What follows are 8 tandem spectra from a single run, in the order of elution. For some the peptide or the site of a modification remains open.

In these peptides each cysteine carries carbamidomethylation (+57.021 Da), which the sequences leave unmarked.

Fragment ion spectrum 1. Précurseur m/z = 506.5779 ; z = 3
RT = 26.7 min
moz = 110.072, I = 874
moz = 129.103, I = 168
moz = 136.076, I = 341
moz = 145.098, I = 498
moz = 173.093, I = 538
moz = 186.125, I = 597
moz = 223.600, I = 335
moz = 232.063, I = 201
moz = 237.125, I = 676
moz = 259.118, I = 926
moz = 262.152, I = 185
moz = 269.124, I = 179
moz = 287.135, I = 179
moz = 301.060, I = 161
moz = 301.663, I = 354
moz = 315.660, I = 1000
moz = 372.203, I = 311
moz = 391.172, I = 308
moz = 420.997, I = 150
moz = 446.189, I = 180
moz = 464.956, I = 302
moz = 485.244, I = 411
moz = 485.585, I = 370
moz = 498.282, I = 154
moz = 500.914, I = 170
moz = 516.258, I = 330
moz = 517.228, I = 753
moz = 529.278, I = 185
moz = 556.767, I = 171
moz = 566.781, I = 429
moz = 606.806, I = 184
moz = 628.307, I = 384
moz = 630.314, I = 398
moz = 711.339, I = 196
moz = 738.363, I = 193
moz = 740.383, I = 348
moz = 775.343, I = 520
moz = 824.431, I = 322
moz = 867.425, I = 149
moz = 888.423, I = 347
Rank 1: HNGHALLM[Oxidation]QDTHK
Certainty: good, 90%
PTMs: oxidation on M8 | Calculated monoisotopic mass: 1516.7205 Da | Protein match: Bifunctional 3'-phosphoadenosine 5'-phosphosulfate synthase 1 (PAPSS1, O43252)
Explained peaks:
- immonium H, 110.07
- y1-H2O, 129.10
- b4^2, 223.60
- b5^2, 259.12
- b6^2, 315.66
- b7^2, 372.20
- b4, 446.19
- b5, 517.23
- y5, 628.31
- b6, 630.31
- y6, 775.34
- y7-CH4SO, 824.43
- y7, 888.42

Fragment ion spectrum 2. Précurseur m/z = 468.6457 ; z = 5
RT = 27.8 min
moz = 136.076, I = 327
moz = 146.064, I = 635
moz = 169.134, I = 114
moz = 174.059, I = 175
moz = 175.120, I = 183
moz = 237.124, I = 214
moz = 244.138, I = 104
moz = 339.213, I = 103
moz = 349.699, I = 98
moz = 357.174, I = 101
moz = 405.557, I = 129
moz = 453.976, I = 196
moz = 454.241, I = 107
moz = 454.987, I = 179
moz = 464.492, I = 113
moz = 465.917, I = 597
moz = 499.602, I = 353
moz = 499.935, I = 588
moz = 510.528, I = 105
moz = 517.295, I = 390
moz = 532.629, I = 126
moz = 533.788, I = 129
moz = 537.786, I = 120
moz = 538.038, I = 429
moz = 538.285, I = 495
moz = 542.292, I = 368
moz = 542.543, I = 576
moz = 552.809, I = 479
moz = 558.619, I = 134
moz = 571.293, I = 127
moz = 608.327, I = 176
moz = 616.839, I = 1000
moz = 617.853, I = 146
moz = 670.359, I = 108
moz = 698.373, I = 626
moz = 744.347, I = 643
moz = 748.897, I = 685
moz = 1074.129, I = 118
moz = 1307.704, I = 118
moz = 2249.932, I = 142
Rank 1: [Acetyl]-MQRATNVTYQAHHVSRNKR
Certainty: good, 90%
PTMs: acetylation on the N-terminus | Calculated monoisotopic mass: 2338.1825 Da | Protein match: Bifunctional 3'-phosphoadenosine 5'-phosphosulfate synthase 1 (PAPSS1, O43252)
Explained peaks:
- immonium Y, 136.08
- a1, 146.06
- b1, 174.06
- y1, 175.12
- y11^3, 465.92
- y12^3, 499.60
- y12^3 M+1, 499.94
- y8^2, 517.30
- y13^3, 532.63
- y9^2, 552.81
- y10-NH3^2, 608.33
- y10^2, 616.84
- y11^2, 698.37
- b6, 744.35
- y12^2, 748.90

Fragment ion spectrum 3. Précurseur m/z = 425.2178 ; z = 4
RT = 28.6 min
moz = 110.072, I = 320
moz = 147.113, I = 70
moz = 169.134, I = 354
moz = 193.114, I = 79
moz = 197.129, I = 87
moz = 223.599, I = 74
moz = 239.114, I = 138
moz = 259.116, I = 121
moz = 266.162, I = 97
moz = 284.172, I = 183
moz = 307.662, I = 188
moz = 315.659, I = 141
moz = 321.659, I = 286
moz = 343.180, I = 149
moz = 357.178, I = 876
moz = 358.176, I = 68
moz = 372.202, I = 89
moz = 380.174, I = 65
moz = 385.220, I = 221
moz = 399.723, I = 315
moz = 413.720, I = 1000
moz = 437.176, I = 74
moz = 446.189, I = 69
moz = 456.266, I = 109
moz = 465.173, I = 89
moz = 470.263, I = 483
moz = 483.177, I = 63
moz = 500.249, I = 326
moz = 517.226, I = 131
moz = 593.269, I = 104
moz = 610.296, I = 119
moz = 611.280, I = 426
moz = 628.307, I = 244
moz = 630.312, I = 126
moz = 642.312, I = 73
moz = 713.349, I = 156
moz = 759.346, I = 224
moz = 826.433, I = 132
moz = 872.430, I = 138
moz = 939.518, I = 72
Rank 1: PVHNGHALLMQDTHK
Certainty: good, 90%
PTMs: none | Calculated monoisotopic mass: 1696.8468 Da | Protein match: Bifunctional 3'-phosphoadenosine 5'-phosphosulfate synthase 1 (PAPSS1, O43252)
Explained peaks:
- immonium H, 110.07
- y1, 147.11
- a2, 169.13
- y3^2, 193.11
- b2, 197.13
- int TH, 239.11
- y2-H2O, 266.16
- y2, 284.17
- b6^2, 321.66
- b7^2, 357.18
- y6^2, 380.17
- y3, 385.22
- b8^2, 413.72
- int HNGH, 446.19
- b9^2, 470.26
- y4, 500.25
- y5-H2O, 610.30
- y5-NH3, 611.28
- y5, 628.31
- b6, 642.31
- b7, 713.35
- y6, 759.35
- b8, 826.43
- y7, 872.43
- b9, 939.52

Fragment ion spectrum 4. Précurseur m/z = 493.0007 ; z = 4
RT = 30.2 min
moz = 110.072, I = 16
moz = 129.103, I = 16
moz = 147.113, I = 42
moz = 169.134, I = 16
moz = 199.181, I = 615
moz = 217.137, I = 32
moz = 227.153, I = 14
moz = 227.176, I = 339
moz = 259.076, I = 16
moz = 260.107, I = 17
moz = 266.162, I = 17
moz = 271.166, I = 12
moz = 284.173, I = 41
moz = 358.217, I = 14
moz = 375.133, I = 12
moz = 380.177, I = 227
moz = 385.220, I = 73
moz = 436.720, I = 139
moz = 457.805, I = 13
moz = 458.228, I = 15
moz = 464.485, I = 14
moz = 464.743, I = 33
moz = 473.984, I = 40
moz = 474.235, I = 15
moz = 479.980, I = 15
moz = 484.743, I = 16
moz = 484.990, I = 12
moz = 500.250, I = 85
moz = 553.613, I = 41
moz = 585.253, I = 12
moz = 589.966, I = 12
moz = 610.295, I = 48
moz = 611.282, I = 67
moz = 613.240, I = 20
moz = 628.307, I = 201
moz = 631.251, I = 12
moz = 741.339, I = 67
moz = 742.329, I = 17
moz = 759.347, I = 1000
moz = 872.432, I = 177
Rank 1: RNPVHN[Deamidated]GHALLMQDTHK
Certainty: fair, 75%
Runners-up: RN[Deamidated]PVHNGHALLMQDTHK (speculative, 15%)
Protein match: Bifunctional 3'-phosphoadenosine 5'-phosphosulfate synthase 1 (PAPSS1, O43252)
Explained peaks for the leading candidate:
- immonium H, 110.07
- y1-H2O, 129.10
- y1, 147.11
- int LL-CO, 199.18
- int LL, 227.18
- int MQ, 260.11
- y2-H2O, 266.16
- y2, 284.17
- int LLM, 358.22
- int MQD, 375.13
- y6^2, 380.18
- y3, 385.22
- y7^2, 436.72
- y8-NH3^2, 484.74
- y4, 500.25
- y5-H2O, 610.30
- y5-NH3, 611.28
- y5, 628.31
- y6-H2O, 741.34
- y6, 759.35
- y7, 872.43

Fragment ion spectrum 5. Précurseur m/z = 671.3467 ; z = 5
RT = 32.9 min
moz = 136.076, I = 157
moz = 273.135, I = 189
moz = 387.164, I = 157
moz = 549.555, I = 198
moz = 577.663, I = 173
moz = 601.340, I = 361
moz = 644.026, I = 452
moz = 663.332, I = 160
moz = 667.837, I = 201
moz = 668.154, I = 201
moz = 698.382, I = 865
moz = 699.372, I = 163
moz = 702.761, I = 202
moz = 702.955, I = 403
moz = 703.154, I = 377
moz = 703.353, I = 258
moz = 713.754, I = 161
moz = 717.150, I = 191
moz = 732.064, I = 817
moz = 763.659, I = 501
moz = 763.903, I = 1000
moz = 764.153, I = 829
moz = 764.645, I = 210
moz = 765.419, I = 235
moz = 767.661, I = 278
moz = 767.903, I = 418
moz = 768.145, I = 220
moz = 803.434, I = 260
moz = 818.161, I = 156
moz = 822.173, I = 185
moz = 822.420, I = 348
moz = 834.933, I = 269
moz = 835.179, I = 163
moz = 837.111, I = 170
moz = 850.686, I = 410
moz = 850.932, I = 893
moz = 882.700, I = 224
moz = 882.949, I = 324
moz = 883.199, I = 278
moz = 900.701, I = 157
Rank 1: NWGMQRATNVTYQAHHVSRN[Deamidated]KRGQVVGTR
Certainty: speculative, 10%
Runners-up: NWGMQRATN[Deamidated]VTYQAHHVSRNKRGQVVGTR (speculative, 10%); NWGMQRATNVTYQAHHVSRNKRGQ[Deamidated]VVGTR (speculative, 10%); N[Deamidated]WGMQRATNVTYQAHHVSRNKRGQVVGTR (speculative, 10%)
Explained peaks for the leading candidate:
- immonium Y, 136.08
- a2, 273.14
- y7-H2O, 698.38
- y7-NH3, 699.37
- y20^3, 765.42
- y21^3, 803.43
- y22^3, 837.11

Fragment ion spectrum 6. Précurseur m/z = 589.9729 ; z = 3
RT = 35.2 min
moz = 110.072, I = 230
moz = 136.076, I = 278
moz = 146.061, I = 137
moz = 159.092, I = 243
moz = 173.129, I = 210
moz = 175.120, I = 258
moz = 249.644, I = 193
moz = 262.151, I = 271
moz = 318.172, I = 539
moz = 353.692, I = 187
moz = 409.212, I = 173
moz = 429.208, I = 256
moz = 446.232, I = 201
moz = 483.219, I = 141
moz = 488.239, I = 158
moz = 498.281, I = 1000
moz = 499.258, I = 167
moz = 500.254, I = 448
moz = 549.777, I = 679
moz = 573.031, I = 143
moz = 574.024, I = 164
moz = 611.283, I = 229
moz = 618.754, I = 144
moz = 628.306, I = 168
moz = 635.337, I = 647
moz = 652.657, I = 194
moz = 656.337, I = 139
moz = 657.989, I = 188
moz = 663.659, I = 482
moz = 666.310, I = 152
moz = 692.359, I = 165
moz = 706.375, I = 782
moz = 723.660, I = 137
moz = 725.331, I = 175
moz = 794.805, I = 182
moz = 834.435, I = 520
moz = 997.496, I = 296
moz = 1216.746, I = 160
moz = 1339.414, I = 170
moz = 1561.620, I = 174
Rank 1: QRATNVTYQAHHVSR
Certainty: firm, 99%
PTMs: none | Calculated monoisotopic mass: 1766.8925 Da | Protein match: Bifunctional 3'-phosphoadenosine 5'-phosphosulfate synthase 1 (PAPSS1, O43252)
Explained peaks:
- immonium H, 110.07
- immonium Y, 136.08
- y1, 175.12
- y4^2, 249.64
- y2, 262.15
- y5^2, 318.17
- y6^2, 353.69
- y7-NH3^2, 409.21
- y4, 498.28
- y8^2, 499.26
- y9^2, 549.78
- y5, 635.34
- y11^2, 656.34
- y6, 706.38
- y7, 834.44
- y8, 997.50

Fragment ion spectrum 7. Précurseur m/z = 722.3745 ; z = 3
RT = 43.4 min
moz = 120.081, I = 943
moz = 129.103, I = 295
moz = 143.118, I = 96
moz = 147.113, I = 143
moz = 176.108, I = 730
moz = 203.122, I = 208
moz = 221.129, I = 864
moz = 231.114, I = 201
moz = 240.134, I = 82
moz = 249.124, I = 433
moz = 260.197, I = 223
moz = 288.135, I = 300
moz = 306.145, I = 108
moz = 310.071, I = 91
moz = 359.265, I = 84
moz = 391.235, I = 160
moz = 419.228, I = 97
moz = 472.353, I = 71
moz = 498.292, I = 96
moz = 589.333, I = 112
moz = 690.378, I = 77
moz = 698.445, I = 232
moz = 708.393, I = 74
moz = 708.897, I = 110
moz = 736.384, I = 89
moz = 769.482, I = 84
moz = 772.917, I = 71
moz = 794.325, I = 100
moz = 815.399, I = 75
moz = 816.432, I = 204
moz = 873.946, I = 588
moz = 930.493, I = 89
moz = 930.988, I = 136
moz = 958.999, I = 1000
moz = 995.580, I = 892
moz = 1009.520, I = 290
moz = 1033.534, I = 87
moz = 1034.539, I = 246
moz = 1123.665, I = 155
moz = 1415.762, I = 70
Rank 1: FTGIDSEYEKPEAPELVLK
Certainty: firm, 99%
PTMs: none | Calculated monoisotopic mass: 2164.0940 Da | Protein match: Bifunctional 3'-phosphoadenosine 5'-phosphosulfate synthase 1 (PAPSS1, O43252)
Explained peaks:
- immonium F, 120.08
- y1-H2O, 129.10
- y1, 147.11
- a2, 221.13
- b2-H2O, 231.11
- b2, 249.12
- y2, 260.20
- b3-H2O, 288.14
- b3, 306.15
- y3, 359.27
- a4, 391.24
- b4, 419.23
- y4, 472.35
- y9^2, 498.29
- y6, 698.45
- y12^2, 708.39
- y12^2 M+1, 708.90
- y7, 769.48
- y13^2, 772.92
- y14^2, 816.43
- y15^2, 873.95
- y16^2, 930.49
- y16^2 M+1, 930.99
- y17^2, 959.00
- y9, 995.58
- y18^2, 1009.52
- y10, 1123.67

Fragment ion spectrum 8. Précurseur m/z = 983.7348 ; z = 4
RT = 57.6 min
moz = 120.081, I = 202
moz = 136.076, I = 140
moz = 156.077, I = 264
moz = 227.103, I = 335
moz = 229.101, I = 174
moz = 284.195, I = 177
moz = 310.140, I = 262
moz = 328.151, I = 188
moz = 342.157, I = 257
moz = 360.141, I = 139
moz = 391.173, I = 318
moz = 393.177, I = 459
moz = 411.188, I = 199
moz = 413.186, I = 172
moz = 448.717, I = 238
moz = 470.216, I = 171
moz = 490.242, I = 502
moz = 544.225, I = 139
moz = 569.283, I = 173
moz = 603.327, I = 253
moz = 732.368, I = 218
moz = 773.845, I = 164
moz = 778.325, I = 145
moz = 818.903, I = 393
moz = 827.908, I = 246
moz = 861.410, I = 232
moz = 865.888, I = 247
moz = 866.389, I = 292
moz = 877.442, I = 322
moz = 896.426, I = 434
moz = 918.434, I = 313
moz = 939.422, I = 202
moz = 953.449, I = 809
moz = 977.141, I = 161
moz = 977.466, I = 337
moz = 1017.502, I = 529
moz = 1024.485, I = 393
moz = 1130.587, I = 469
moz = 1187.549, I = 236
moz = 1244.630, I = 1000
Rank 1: [Gln->pyro-Glu]-QHAAVLEEGVLNPETTVVAIFPSPMMYAGPTEVQWH
Certainty: firm, 99%
PTMs: cyclisation to pyroglutamate on the N-terminus | Calculated monoisotopic mass: 3930.8961 Da | Protein match: Bifunctional 3'-phosphoadenosine 5'-phosphosulfate synthase 1 (PAPSS1, O43252)
Explained peaks:
- immonium F, 120.08
- immonium Y, 136.08
- y1, 156.08
- int PE, 227.10
- int PM, 229.10
- int AVL, 284.20
- int PET-H2O, 310.14
- int PET, 328.15
- y2, 342.16
- int PMM, 360.14
- b4, 391.17
- int PSPM, 413.19
- y7^2, 448.72
- y3, 470.22
- b5, 490.24
- int PSPMM, 544.23
- y4, 569.28
- b6, 603.33
- b7, 732.37
- y13^2, 773.85
- b16-H2O^2, 827.91
- b8, 861.41
- y15^2, 865.89
- y15^2 M+1, 866.39
- b17-H2O^2, 877.44
- y7, 896.43
- b9, 918.43
- y16^2, 939.42
- y8, 953.45
- b10, 1017.50
- y9, 1024.49
- b11, 1130.59
- y10, 1187.55
- b12, 1244.63

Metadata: Derived from Homo sapiens. Fragmentation type: HCD.